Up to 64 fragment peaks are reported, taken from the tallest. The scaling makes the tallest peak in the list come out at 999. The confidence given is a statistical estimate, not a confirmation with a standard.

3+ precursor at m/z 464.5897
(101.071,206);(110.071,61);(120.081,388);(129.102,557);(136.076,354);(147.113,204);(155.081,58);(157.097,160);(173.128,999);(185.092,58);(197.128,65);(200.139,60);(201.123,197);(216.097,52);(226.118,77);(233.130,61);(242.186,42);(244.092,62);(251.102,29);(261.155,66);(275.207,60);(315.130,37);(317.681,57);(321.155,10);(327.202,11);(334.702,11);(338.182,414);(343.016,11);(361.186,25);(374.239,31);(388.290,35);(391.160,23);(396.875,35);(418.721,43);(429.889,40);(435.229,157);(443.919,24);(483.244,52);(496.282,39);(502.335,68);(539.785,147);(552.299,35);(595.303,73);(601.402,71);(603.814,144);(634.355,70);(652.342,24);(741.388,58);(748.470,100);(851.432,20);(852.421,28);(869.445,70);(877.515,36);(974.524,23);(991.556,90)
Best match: TVAENEFVNLKK (99%)
Formula: C62H102N16O20
Theoretical neutral mass: 1390.7456 Da
Mass error: +1.2 ppm
Bond coverage: 9 of 11
Assignments: 120.081 [immonium F], 129.102 [y1-H2O], 147.113 [y1], 173.128 [a2], 201.123 [b2], 275.207 [y2], 315.130 [int AEN], 327.202 [int VNL], 361.186 [int FVN], 388.290 [y3], 391.160 [int NEF], 496.282 [y8 2+], 502.335 [y4], 601.402 [y5], 748.470 [y6], 877.515 [y7], 974.524 [y8-NH3], 991.556 [y8]

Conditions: Digestion was done with trypsin. MS/MS acquired on Q Exactive HF.